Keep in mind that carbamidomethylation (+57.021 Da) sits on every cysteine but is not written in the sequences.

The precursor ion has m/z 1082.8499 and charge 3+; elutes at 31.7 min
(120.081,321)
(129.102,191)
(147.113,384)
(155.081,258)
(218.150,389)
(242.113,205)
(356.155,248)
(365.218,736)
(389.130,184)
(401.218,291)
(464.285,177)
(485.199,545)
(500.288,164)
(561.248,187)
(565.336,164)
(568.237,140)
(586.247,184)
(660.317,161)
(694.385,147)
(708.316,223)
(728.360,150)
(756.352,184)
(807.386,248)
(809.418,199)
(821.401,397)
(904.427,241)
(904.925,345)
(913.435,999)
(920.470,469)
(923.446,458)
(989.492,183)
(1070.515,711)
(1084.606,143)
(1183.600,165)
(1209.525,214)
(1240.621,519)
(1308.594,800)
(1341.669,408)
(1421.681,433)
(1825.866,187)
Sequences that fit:
#1 VPGFVCFLSADDIPGSNETGLFNDETVFAK [0.99]
Modified residues: only the fixed ones
Precursor error: +1.6 ppm
Explained intensity: 88%
Measured neutral mass: 3245.528 Da
Residues whose order the peaks leave open: V1-F4, S9-D12, P14-E18, N23-E25
Assignments:
120.081: F immonium
129.102: y(1)-H2O
147.113: y(1)
155.081: int PG
218.150: y(2)
242.113: int PGS
356.155: int PGSN
365.218: y(3)
389.130: int SADD
401.218: b(4)
464.285: y(4)
485.199: int PGSNE
500.288: b(5)
561.248: int PGFVC
565.336: y(5)
586.247: int PGSNET
660.317: b(6)
708.316: int PGFVCF
807.386: b(7)
904.427: y(17)-H2O^2+
904.925: y(17)-NH3^2+
913.435: y(17)^2+
920.470: b(8)
923.446: y(8)
989.492: b(9)-H2O
1070.515: y(9)
1183.600: y(10)
1240.621: y(11)
1308.594: b(12)
1341.669: y(12)
1421.681: b(13)
1825.866: y(17)

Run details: Peptides were produced with trypsin as the protease. The peptides were measured on Orbitrap Exploris 480.